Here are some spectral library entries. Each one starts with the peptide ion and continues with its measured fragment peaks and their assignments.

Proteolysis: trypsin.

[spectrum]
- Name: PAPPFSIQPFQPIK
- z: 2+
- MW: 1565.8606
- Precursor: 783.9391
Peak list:
(120.081,13) imm. F
(129.102,7) y1-H2O
(130.086,2) y1-NH3
(136.075,13)
(141.102,8) a2
(147.112,8) y1
(159.091,7)
(169.097,13) b2
(175.119,2)
(183.149,6) PI-CO internal
(185.128,3)
(199.144,2)
(199.180,2)
(211.143,3) PI internal
(214.346,18)
(214.359,3)
(217.133,5) PF-CO internal
(245.128,2) PF internal
(342.180,2) PPF internal
(357.248,22) y3
(373.187,8) QPF internal
(524.285,2)
(542.292,2) PPFSI internal
(569.372,2)
(642.362,2) y11-H2O++
(651.364,6) y11++
(670.354,12) PPFSIQ internal
(691.380,6) y12-NH3++
(699.890,100) y12++
(729.428,14) y6
(840.458,5) y7-NH3
(857.482,5) y7
(914.471,3)
(970.567,2) y8
(1009.491,2)
(1042.531,11)
(1057.598,9) y9
(1204.669,3) y10
(1301.723,12) y11
(1398.774,2) y12
Estimated confidence: 99%